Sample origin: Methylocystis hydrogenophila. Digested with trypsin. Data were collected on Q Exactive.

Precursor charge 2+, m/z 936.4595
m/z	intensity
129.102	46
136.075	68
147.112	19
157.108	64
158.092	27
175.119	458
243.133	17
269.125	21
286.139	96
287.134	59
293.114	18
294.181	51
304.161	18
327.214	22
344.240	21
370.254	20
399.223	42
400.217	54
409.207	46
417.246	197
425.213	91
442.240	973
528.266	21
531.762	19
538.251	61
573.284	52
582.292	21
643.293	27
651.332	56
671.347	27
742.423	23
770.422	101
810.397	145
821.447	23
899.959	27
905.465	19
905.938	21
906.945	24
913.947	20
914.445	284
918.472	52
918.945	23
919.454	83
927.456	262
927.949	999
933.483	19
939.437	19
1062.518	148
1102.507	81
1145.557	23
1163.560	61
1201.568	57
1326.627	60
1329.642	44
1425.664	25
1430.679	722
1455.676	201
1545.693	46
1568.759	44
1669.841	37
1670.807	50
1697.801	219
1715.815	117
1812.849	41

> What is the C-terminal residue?
Arginine, R.

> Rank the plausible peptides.
1. RAVDTQVYETYEIER, 99%

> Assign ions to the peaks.
175.119 is y1 +R, 304.161 is y2 +E, 417.246 is y3 +I, 810.397 is y6 +TYE, 939.437 is y7 +E, 1102.507 is y8 +Y, 1201.568 is y9 +V, 1329.642 is y10 +Q, 1430.679 is y11 +T, 1545.693 is y12 +D, 1715.815 is y14 +AV, 327.214 is b3 +RAV, 442.240 is b4 +D, 671.347 is b6 +TQ, 770.422 is b7 +V, 933.483 is b8 +Y, 1062.518 is b9 +E, 531.762 is b9++, 1163.560 is b10 +T, 582.292 is b10++, 1326.627 is b11 +Y, 1455.676 is b12 +E, 1568.759 is b13 +I, 1697.801 is b14 +E, 157.108 is y1-H2O, 158.092 is y1-NH3, 287.134 is y2-NH3, 400.217 is y3-NH3, 425.213 is b4-NH3, 1145.557 is b10-H2O, 573.284 is b10-H2O++, 742.423 is a7, 927.456 is precursor-H2O++, 927.949 is precursor-NH3++, 243.133 is int(EI), 286.139 is int(AVD), 293.114 is int(YE), 136.075 is imm Y